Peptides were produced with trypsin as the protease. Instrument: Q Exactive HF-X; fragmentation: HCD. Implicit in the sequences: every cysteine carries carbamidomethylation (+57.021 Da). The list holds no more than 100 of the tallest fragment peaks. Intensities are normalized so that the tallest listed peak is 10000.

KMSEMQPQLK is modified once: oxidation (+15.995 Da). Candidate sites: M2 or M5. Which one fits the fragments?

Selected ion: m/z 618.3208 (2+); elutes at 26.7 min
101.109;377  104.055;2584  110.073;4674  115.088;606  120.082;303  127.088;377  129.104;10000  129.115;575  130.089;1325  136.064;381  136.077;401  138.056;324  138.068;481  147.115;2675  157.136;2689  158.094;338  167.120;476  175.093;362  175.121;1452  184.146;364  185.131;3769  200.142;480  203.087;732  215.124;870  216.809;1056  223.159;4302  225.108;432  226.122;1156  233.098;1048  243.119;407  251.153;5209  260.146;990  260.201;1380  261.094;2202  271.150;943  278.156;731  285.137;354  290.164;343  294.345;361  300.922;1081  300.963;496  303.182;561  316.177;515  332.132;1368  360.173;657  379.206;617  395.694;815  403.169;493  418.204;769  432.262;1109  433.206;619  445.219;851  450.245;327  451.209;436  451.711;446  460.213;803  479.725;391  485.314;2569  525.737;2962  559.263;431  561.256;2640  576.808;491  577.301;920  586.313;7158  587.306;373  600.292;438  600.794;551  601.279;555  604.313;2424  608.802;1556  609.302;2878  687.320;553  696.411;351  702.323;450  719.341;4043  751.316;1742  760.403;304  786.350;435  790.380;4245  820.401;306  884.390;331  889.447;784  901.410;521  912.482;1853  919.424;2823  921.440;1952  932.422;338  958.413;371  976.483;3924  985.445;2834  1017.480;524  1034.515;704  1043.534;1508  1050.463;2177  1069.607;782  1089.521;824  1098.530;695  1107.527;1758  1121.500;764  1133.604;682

KMSEM[Oxidation]QPQLK, modified at M5. On the basis of b2 at 260.146, y7++ at 445.219 and y8 at 976.483, the site that fits is M5, not M2.

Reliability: very high, 99%
Peak annotations: y1 at 147.115, y2 at 260.201, y4 at 485.314, y6 at 760.403, y7 at 889.447, y7++ at 445.219, y8 at 976.483, y9 at 1107.527, b2 at 260.146, b6 at 751.316, b9 at 1089.521, y1-H2O at 129.104, y1-NH3 at 130.089, y6-CH4SO at 696.411, y8-CH4SO at 912.482, y9-CH4SO at 1043.534, b2-NH3 at 243.119, b5-CH4SO at 559.263, b6-CH4SO at 687.320, b8-H2O at 958.413, a1 at 101.109, p-CH4SO++ at 586.313, p-H2O++ at 609.302, imm. M at 104.055